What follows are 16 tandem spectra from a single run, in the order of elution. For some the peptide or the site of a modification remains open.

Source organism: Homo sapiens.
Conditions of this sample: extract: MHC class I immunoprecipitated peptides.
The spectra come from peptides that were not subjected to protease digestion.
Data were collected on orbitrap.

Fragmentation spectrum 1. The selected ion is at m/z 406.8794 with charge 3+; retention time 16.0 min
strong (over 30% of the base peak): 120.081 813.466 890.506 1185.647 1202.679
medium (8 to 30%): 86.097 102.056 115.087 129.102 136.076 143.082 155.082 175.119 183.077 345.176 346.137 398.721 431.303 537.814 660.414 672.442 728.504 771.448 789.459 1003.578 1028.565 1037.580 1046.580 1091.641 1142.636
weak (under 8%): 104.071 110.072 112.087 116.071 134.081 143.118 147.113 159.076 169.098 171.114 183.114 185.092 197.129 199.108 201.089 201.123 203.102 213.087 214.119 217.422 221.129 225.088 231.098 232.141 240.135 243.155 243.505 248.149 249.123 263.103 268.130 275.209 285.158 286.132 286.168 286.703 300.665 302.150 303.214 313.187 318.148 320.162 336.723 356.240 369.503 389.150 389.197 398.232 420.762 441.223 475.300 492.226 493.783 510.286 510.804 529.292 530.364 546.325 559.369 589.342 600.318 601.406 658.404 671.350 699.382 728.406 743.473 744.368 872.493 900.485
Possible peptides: no reliable match

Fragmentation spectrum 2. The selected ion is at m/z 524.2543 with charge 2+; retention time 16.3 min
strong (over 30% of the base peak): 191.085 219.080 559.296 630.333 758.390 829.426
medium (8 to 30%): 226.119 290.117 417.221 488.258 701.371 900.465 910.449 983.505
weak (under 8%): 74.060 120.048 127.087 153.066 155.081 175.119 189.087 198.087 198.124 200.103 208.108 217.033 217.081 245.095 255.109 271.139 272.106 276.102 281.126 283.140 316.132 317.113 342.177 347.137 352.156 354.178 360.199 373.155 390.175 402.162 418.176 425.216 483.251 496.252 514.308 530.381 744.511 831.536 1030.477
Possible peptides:
#1 M[Oxidation]AAAAGGGAGAAR (uncertain, 40%)
#2 M[Oxidation]AAAGAGGAGAAR (outside chance, 30%)
Two adjacent residues could be the other way round.
Assignments, assuming the first: y10+ 758.390; y11+ 829.426; b2+ 219.080; a2+ 191.085; y7+ 559.296; b3+ 290.117; y12+ 900.465; b3-CH4SO+ 226.119; b2-CH4SO+ 155.081; b6-CH4SO+ 425.216; y1+ 175.119; AAAG internal 271.139; b3-H2O+ 272.106; AAG internal 200.103; a1+ 120.048

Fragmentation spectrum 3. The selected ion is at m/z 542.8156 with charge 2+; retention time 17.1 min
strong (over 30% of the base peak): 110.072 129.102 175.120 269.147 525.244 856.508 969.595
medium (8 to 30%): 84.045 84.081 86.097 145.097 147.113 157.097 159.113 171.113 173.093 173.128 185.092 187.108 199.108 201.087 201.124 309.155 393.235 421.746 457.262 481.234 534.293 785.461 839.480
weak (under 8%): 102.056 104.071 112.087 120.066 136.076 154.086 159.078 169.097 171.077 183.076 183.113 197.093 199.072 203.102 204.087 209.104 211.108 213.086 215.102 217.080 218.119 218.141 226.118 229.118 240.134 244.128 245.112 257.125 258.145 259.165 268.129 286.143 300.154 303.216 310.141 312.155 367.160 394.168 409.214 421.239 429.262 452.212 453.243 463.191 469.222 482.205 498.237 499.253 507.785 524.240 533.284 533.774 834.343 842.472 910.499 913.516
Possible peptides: unknown

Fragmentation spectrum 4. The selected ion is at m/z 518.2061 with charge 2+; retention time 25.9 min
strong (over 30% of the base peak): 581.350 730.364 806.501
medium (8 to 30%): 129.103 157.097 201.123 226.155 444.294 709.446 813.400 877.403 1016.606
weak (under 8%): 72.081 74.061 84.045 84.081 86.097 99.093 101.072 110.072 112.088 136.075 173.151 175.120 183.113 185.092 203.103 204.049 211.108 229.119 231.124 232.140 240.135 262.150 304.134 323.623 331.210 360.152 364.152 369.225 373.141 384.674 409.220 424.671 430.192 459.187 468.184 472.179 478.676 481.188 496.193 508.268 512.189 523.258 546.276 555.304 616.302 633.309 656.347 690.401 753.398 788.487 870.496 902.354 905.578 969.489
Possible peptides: unassigned
A peptide near this m/z would explain some peaks: GVM[Oxidation]PSHFSR (2+, m/z 517.25): b2+ 157.097; y1+ 175.120; y2+ 262.150; b3+ 304.134; y3+ 409.220; y4+ 546.276; y5+ 633.309; y6+ 730.364; y7+ 877.403

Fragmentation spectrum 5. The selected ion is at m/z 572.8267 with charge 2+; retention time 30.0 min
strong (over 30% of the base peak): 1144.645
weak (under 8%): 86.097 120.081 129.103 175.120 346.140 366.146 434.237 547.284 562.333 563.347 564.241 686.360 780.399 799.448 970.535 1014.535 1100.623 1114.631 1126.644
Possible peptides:
#1 LGSALRPSTSR (uncertain, 60%)
Assignments: precursor+ 1144.645; y5+ 547.284; y1+ 175.120; immonium L/I 86.097; y7-NH3+ 799.448; b10+ 970.535; y10-NH3+ 1014.535; y6-NH3+ 686.360

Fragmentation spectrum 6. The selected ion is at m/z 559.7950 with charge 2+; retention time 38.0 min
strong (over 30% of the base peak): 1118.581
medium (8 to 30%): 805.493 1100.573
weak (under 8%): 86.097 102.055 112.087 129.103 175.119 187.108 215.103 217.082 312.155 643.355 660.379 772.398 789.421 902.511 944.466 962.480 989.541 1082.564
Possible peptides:
#1 ESIESEIRR (probable, 95%)
Assignments: precursor+ 1118.581; y8+ 989.541; y5+ 660.379; immonium L/I 86.097; y1+ 175.119; y5-NH3+ 643.355; y6-NH3+ 772.398; y6+ 789.421; b8+ 944.466; y7+ 902.511; b3-H2O+ 312.155; b2+ 217.082; immonium R-NH3 112.087; a1+ 102.055

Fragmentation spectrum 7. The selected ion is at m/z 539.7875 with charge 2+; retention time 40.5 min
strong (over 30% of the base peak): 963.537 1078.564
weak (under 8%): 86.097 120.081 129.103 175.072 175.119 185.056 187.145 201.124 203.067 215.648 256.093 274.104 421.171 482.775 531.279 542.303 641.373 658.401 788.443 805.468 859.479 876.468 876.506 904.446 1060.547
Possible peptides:
#1 TGDFLDRVR (uncertain, 40%)
#2 TGFDLDRVR (outside chance, 10%)
Two adjacent residues could be the other way round.
Assignments, assuming the first: precursor+ 1078.564; y5-NH3+ 641.373; y1+ 175.119; y6-NH3+ 788.443; immonium F 120.081; b3-H2O+ 256.093; y6+ 805.468; immonium L/I 86.097; precursor-NH3++ 531.279; b3+ 274.104; y5+ 658.401; b8+ 904.446; b4+ 421.171

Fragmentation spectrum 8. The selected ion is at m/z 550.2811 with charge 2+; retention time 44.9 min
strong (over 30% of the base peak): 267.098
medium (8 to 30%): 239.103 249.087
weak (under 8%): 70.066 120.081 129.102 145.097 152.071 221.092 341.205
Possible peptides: no peptide assigned

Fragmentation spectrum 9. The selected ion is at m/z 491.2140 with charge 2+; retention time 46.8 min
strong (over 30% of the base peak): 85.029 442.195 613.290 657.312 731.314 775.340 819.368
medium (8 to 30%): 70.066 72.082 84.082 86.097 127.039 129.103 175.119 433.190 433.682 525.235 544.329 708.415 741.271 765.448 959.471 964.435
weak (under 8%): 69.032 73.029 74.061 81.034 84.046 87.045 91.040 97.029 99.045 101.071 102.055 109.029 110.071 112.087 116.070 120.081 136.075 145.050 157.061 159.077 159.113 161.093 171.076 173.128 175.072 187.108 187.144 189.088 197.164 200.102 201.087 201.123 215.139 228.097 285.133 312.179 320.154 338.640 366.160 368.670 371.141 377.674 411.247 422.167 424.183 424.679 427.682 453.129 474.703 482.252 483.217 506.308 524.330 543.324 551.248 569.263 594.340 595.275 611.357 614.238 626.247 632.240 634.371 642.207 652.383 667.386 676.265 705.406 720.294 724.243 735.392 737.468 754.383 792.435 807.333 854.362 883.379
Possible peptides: none found

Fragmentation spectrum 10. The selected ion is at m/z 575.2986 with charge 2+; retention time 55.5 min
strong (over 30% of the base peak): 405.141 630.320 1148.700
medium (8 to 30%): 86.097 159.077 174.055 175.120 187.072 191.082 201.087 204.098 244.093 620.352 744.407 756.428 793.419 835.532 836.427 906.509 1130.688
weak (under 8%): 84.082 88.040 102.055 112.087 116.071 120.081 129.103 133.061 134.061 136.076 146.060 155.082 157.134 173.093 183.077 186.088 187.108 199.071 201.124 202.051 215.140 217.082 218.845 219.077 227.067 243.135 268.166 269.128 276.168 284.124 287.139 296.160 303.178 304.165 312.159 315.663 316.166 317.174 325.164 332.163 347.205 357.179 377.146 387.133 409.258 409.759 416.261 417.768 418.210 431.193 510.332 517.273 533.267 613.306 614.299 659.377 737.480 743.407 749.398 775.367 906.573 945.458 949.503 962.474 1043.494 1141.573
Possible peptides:
#1 DQIYLVNER (favoured, 80%)
Assignments: immonium L/I 86.097; y6+ 793.419; y1+ 175.120; b2+ 244.093; y7+ 906.509; y2+ 304.165; immonium Y 136.076; y4+ 517.273; b2-NH3+ 227.067; a1+ 88.040; b3+ 357.179; immonium E 102.055; immonium R-NH3 112.087; y3+ 418.210; y2-NH3+ 287.139

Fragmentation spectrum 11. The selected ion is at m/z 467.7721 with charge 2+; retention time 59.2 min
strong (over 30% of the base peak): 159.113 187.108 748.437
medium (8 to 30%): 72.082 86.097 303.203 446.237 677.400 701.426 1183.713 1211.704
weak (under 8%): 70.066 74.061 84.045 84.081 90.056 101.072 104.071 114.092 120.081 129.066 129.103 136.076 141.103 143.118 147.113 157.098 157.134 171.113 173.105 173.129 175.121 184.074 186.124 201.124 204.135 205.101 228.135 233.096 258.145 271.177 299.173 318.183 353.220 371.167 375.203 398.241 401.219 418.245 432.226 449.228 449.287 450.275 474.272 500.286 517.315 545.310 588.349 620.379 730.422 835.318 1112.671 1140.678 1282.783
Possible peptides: none found

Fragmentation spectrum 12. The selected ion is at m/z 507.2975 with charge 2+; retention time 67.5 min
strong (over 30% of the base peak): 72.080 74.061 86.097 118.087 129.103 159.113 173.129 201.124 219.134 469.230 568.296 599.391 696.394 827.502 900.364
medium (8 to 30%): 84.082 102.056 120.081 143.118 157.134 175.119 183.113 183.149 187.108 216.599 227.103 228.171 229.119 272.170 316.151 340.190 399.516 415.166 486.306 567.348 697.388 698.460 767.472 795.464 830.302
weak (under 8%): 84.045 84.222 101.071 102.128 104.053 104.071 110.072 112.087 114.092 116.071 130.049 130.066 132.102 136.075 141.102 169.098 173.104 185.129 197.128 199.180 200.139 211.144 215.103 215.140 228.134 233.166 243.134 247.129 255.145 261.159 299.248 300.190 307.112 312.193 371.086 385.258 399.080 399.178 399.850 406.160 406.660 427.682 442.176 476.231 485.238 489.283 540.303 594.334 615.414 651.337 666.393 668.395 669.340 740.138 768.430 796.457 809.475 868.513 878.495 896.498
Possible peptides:
#1 KVPEIEVTV (favoured, 65%)
Assignments: immonium V 72.080; immonium L/I 86.097; y2+ 219.134; PEIE internal 469.230; immonium T 74.061; y1+ 118.087; PEIEV internal 568.296; y2-H2O+ 201.124; b6+ 696.394; b6-NH3++ 340.190; b7+ 795.464; immonium K-NH3 84.082; a7+ 767.472; immonium E 102.056; b5+ 567.348; b2+ 228.171; immonium E-H2O 84.045; y3-H2O+ 300.190; a6+ 668.395; b8-H2O+ 878.495; b2-NH3+ 211.144

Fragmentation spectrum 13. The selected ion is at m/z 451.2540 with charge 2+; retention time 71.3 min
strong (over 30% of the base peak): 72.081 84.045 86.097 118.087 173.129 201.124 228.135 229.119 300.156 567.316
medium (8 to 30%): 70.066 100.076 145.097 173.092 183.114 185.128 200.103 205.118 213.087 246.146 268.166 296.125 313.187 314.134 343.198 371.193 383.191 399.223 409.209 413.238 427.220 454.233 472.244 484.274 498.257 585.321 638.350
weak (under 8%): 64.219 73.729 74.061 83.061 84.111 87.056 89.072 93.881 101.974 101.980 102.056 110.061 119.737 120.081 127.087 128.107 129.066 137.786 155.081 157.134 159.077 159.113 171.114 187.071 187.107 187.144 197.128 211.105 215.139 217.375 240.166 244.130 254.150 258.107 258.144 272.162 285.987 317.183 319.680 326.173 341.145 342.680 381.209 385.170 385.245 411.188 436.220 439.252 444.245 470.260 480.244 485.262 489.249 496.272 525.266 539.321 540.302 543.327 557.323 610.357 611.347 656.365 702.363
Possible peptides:
#1 LADLATAQV (probable, 90%)
Assignments: y1+ 118.087; immonium L/I 86.097; immonium V 72.081; b3+ 300.156; y2-NH3+ 229.119; immonium Q-NH3 84.045; y2-H2O+ 228.135; b6-H2O+ 567.316; AT-CO internal 145.097; AT internal 173.092; ADLA internal 371.193; AQ internal 200.103; y2+ 246.146; b6+ 585.321; y5-NH3+ 472.244; b7-H2O+ 638.350; b4+ 413.238; y1-H2O+ 100.076; b2+ 185.128; b5+ 484.274; a3+ 272.162; AD-CO internal 159.077; AD internal 187.071; AT-H2O internal 155.081; y3+ 317.183; b7+ 656.365; immonium T 74.061; a4+ 385.245; a2+ 157.134; ATA internal 244.130

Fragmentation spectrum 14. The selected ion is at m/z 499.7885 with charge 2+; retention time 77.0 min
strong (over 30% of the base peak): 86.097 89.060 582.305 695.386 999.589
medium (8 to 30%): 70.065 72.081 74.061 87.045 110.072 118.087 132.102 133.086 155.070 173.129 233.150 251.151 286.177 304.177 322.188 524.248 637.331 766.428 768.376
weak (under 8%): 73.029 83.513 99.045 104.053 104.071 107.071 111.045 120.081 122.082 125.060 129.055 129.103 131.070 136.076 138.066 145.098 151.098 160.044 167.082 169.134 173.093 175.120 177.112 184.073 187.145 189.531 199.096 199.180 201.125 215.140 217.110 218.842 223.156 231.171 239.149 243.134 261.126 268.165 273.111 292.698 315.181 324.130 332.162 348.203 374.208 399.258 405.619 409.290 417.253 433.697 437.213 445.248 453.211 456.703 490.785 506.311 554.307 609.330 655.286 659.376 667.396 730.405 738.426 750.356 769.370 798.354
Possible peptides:
#1 HLAPYLATL (probable, 85%)
Assignments: immonium L/I 86.097; b5+ 582.305; b6+ 695.386; immonium T 74.061; y2+ 233.150; b2+ 251.151; immonium H 110.072; b3+ 322.188; b7+ 766.428; y1+ 132.102; immonium P 70.065; b3-H2O+ 304.177; y3-H2O+ 286.177; y2-H2O+ 215.140; a2+ 223.156; a6+ 667.396; AT internal 173.093; precursor-H2O++ 490.785; LAPY internal 445.248; immonium Y 136.076; a7+ 738.426; PY internal 261.126; AT-CO internal 145.098; y6-H2O+ 659.376; a5+ 554.307; y4-H2O+ 399.258; APY internal 332.162; PYL internal 374.208

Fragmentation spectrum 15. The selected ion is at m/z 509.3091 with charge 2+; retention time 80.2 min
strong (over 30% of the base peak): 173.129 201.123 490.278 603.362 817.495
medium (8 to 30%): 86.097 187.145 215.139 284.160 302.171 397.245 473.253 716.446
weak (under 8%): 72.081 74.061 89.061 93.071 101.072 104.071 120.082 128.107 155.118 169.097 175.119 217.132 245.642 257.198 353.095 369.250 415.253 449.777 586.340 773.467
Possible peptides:
#1 TVTLIPAFR (probable, 85%)
Assignments: y7+ 817.495; a2+ 173.129; y4+ 490.278; b2+ 201.123; y5+ 603.362; y6+ 716.446; TL internal 215.139; immonium L/I 86.097; b3-H2O+ 284.160; b4-H2O+ 397.245; b3+ 302.171; y4-NH3+ 473.253; TL-CO internal 187.145; y1+ 175.119; immonium V 72.081; a1+ 74.061; b4+ 415.253; immonium F 120.082; PA internal 169.097; y4++ 245.642; y8-H2O++ 449.777; y5-NH3+ 586.340

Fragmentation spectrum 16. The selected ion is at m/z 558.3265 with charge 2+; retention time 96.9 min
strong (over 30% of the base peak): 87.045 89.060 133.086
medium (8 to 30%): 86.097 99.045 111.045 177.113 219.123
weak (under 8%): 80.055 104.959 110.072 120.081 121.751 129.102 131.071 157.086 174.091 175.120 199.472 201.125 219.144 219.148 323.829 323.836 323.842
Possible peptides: no reliable match